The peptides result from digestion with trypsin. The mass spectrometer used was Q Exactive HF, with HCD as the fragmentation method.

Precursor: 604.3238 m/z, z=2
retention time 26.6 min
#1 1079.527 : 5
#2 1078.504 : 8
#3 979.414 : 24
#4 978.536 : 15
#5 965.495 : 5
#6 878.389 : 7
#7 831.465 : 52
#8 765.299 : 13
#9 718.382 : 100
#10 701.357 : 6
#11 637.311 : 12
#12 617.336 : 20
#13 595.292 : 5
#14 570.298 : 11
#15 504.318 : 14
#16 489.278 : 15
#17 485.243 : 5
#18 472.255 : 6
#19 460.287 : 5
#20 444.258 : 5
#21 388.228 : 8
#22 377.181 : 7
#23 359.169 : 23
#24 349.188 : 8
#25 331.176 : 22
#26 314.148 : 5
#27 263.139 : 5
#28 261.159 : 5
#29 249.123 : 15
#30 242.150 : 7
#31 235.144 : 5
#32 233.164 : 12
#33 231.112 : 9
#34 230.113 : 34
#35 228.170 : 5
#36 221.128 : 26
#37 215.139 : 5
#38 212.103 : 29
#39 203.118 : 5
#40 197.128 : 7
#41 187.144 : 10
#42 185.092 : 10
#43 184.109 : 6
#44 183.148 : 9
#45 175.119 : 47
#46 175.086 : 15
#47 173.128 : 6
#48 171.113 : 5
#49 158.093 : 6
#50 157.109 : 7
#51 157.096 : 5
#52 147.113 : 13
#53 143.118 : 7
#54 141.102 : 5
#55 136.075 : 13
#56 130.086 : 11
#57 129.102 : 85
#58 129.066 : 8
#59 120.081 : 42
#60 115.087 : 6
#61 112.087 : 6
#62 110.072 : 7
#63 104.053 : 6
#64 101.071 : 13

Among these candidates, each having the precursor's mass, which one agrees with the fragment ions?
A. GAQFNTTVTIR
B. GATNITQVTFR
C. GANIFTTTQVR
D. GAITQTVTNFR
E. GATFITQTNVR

Option E. Matched ions (b and y): 2 for A, 4 for B, 2 for C, 3 for D and 10 for E.

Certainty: secure, 99%
Peak assignments: 175.119 = y1, 388.228 = y3, 489.278 = y4, 617.336 = y5, 718.382 = y6, 831.465 = y7, 978.536 = y8, 129.066 = b2, 230.113 = b3, 377.181 = b4, 157.109 = y1-H2O, 158.093 = y1-NH3, 212.103 = b3-H2O, 359.169 = b4-H2O, 472.255 = b5-H2O, 701.357 = b7-H2O, 101.071 = a2, 349.188 = a4, 187.144 = internal IT-CO, 197.128 = internal IT-H2O, 215.139 = internal IT, 221.128 = internal TF-CO, 231.112 = internal TF-H2O, 233.164 = internal FI-CO, 249.123 = internal TF, 261.159 = internal FI, 112.087 = R-NH3 immonium, 120.081 = F immonium